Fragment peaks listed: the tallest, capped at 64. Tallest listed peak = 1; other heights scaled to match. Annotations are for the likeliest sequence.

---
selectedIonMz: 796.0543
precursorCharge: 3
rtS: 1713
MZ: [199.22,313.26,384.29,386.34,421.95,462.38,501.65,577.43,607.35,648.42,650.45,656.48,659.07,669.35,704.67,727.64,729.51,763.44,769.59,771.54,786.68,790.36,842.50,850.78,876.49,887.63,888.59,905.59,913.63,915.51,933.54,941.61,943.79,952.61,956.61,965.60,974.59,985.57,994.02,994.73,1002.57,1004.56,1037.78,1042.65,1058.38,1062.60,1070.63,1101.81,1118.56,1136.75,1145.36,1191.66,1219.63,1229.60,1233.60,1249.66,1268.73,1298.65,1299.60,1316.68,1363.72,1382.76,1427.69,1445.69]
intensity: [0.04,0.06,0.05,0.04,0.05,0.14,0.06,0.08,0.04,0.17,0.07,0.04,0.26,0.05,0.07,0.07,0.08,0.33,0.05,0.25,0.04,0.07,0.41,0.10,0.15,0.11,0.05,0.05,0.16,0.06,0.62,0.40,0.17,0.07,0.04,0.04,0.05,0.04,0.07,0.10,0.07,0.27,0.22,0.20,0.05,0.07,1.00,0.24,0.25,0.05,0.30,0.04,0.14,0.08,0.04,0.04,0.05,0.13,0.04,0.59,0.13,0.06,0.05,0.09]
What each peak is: b10 1070.63, y9 933.54, y13 1316.68, b8 842.50, b9 941.61, y7 763.44, y10 1004.56, y13 2+ 659.07, b7 771.54, y11 1118.56, y6 648.42, a9 or y18-H2O 2+ 913.63, y8 876.49, y4 462.38, y12 1219.63, y13-H2O 1298.65, y14 1445.69, y5 577.43, b14 2+ 727.64, b13 1382.76, y9-H2O 915.51, b8 2+ 421.95, b18 2+ 905.59, y14-H2O 1427.69, b12 1268.73, y13-H2O 13C 1299.60, b7 2+ 386.34, b6 656.48
Peptide call: IRDGTIDAVEPTNAGLDADTGER (confident, 99%)
Modified residues: none
Monoisotopic mass: 2385.1408 Da
Mass error: +0.1 ppm
Intensity explained: 66%
Cleavages seen: 14 of 22
Stretches of unproven order: I1-I6, T20-R23

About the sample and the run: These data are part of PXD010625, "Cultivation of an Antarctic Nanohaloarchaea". Sample conditions: run type: fraction series; organism: Candidatus Nanohaloarchaeum antarcticus with Halorubrum lacusprofundi (enrichment co-culture); material: cells (whole cell protein extract); extract: SDS-PAGE gel slice, in-gel trypsin digest; fraction: gel slice 52-95 kDa. Proteolysis was carried out with trypsin. The data come from Orbitrap Fusion Lumos. Fragment masses are of low resolution, good to about 0.5 m/z.